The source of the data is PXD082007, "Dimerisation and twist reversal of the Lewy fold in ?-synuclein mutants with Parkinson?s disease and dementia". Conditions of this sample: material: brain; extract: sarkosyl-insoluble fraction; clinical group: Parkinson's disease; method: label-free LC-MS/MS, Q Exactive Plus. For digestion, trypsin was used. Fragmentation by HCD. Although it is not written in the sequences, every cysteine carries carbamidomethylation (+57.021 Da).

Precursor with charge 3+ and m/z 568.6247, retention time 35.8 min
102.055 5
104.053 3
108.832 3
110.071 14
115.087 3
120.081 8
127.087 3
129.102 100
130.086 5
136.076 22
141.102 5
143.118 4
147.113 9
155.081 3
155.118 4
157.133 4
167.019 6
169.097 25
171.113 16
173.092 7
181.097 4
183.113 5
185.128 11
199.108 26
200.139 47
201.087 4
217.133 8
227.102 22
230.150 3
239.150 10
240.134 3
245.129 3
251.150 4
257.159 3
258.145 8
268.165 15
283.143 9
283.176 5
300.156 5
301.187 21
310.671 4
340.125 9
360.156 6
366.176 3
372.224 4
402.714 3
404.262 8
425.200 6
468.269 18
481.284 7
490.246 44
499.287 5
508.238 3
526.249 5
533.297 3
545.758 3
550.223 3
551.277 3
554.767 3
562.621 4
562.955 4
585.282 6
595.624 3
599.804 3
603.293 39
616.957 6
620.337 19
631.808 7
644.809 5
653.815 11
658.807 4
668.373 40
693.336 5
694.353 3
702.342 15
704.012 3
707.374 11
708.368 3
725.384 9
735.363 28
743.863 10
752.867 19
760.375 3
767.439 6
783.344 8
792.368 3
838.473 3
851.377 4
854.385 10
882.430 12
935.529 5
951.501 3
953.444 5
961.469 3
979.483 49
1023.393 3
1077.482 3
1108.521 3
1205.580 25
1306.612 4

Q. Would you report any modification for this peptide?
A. None.

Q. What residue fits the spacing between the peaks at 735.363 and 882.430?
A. The two peaks differ by 147.067; this matches phenylalanine (F), residue mass 147.068.

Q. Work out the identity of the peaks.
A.
102.06 E immonium
120.08 F immonium
129.10 y1-H2O
130.09 y1-NH3
147.11 y1
171.11 int TP-CO
181.10 int TP-H2O
183.11 b2-NH3
199.11 int TP
200.14 b2
217.13 int PF-CO
227.10 int PE
230.15 int KT
245.13 int PF
283.18 b3-H2O
300.16 int TPT
301.19 b3
310.67 y5(2+)
360.16 int PFD
402.71 b8-H2O(2+)
404.26 y3
425.20 int PTPE
490.25 y8(2+)
499.29 b5
545.76 y9-H2O(2+)
554.77 y9(2+)
562.62 prec-H2O(3+)
562.96 prec-H2O(3+) M+1
603.29 y10(2+)
620.34 y5
644.81 y11-H2O(2+)
653.82 y11(2+)
693.34 y12-H2O(2+)
702.34 y12(2+)
707.37 b7-H2O
725.38 b7
735.36 y6
743.86 y13-H2O(2+)
752.87 y13(2+)
882.43 y7
951.50 b9-H2O
961.47 y8-H2O
979.48 y8
1108.52 y9
1205.58 y10

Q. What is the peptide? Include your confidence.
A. AKTPTPEPFDSETRK (prob. 0.99)
Probably mixed in: IAVAAQNCYK [z=2] - b2 185.13, b7 668.37, y6 783.34, y7 854.39, y8 953.44